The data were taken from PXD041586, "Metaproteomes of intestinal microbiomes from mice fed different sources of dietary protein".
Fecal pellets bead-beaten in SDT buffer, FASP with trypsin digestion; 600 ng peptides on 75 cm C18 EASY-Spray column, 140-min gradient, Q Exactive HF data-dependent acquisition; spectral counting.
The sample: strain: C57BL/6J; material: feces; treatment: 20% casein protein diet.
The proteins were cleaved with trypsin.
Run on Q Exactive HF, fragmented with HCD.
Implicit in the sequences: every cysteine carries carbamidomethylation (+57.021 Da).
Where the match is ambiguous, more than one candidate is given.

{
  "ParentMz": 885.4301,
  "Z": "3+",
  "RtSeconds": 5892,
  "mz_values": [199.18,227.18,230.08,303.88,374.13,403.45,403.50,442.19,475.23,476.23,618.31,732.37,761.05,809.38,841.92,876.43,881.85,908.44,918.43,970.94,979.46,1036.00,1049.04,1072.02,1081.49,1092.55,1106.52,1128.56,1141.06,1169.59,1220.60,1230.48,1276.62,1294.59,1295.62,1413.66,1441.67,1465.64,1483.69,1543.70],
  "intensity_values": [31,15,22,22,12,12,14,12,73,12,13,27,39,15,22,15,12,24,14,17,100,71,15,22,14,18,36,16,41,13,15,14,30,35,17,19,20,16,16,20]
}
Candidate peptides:
1. GDSGGPLICDGVLHGITSWGSIPCAK (0.90)
Elemental formula: C114H180N32O37S2 | Theoretical neutral mass: 2653.2629 Da | Error: +2.1 ppm | Explained intensity: 55% | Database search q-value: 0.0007 | Measured neutral mass: 2653.268 Da | Residues whose order the peaks leave open: G1-G4, C9-D10, G11-L13, G15-I16, T17-S18, G20-I22, P23-K26
Peak labels: 199.18 = LI-CO internal | 227.18 = LI internal | 374.13 = b5 | 475.23 = y4 | 732.37 = y7 | 841.92 = y16++ | 918.43 = y8 | 970.94 = y18-NH3++ | 979.46 = y18++ | 1036.00 = y19++ | 1092.55 = y20++ | 1106.52 = y10 | 1141.06 = y21++ | 1169.59 = y22++ | 1276.62 = y12 | 1413.66 = y13